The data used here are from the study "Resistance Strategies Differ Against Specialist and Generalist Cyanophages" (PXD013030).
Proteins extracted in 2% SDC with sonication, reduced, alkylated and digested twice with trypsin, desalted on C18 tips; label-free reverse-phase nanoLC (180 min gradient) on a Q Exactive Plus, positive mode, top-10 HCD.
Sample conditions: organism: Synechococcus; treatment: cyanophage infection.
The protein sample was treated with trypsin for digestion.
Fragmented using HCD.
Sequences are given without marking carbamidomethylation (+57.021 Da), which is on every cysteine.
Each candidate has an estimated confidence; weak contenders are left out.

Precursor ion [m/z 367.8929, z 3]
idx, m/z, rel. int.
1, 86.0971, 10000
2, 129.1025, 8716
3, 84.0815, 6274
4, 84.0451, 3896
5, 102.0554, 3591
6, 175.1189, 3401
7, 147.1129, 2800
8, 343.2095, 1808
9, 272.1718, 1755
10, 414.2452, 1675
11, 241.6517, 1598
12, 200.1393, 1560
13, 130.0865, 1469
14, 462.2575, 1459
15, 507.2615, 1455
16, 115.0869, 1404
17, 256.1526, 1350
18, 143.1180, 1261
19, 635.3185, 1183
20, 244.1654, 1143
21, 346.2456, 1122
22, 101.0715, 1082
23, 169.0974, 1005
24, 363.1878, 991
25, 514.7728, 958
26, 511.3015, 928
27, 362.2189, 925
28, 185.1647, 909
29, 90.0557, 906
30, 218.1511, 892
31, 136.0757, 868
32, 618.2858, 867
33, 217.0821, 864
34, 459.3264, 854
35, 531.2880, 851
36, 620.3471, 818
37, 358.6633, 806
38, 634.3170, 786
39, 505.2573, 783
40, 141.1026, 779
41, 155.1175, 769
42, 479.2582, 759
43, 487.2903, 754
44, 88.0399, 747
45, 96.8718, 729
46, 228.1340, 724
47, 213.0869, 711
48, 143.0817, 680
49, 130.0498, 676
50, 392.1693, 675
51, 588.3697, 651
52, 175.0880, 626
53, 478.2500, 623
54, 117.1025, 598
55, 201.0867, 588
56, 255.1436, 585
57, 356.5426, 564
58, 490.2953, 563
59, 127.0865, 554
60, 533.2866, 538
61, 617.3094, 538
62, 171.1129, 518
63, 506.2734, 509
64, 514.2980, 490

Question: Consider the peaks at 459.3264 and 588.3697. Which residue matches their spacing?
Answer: The spacing comes out at 129.0433. That corresponds to glutamate (E), residue mass 129.0426.

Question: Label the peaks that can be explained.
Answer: 84.0451: imm. E-H2O, 84.0815: imm. K-NH3, 86.0971: imm. L/I, 101.0715: imm. Q, 102.0554: imm. E, 129.1025: y1-H2O, 130.0865: y1-NH3, 141.1026: b3-H2O 2+, 147.1129: y1, 169.0974: b2-NH3, 346.2456: y3, 362.2189: parent-NH3 3+, 459.3264: y4, 487.2903: y9 2+, 514.2980: b5, 588.3697: y5

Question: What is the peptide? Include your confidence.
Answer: KGLSQEIAKK
Confidence in the match: secure, 98%